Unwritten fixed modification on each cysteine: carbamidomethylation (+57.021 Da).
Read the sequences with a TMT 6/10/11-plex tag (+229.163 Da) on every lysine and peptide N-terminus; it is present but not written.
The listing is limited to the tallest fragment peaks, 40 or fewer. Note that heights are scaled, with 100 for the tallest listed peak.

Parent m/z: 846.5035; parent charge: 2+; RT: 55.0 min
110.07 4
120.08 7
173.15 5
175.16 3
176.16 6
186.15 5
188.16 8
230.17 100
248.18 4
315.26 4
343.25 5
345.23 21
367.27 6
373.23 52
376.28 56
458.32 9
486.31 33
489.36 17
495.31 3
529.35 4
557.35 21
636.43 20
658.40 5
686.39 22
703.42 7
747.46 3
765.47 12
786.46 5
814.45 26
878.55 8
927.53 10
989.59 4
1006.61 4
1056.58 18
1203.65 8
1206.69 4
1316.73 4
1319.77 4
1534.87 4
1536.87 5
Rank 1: E[+14.0157]LAEQLEFIK [90%]
Modified residues: methylation on E1; Calculated mass: 1690.9911 Da; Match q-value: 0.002; Protein match: Laminin subunit beta-1 (Lamb1, P02469); Protein's organism: Mus musculus; Residues whose order the peaks leave open: none
Labelled peaks:
120.08: imm. F
230.17: intact tag
345.23: a1
373.23: b1
376.28: y1
458.32: a2
486.31: b2
489.36: y2
529.35: a3
557.35: b3
636.43: y3
658.40: a4
686.39: b4
747.46: y4-H2O
765.47: y4
786.46: a5
814.45: b5
878.55: y5
927.53: b6
989.59: y6-NH3
1006.61: y6
1056.58: b7
1203.65: b8
1206.69: y8
1316.73: b9
1319.77: y9

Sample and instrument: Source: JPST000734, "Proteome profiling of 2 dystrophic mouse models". The sample was obtained from Mus musculus. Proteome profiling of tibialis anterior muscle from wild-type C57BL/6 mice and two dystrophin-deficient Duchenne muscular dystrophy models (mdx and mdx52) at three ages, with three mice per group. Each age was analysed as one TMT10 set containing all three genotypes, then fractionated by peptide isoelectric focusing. Recorded for this sample: strain: C57BL/6 background; material: tibialis anterior muscle; health: mixed: healthy and Duchenne muscular dystrophy models; multiplexed genotypes: wild type, mdx, mdx52 (3 mice each); fraction: IEF fraction 55. enzyme=trypsin. Instrument: Q Exactive; fragmentation: HCD.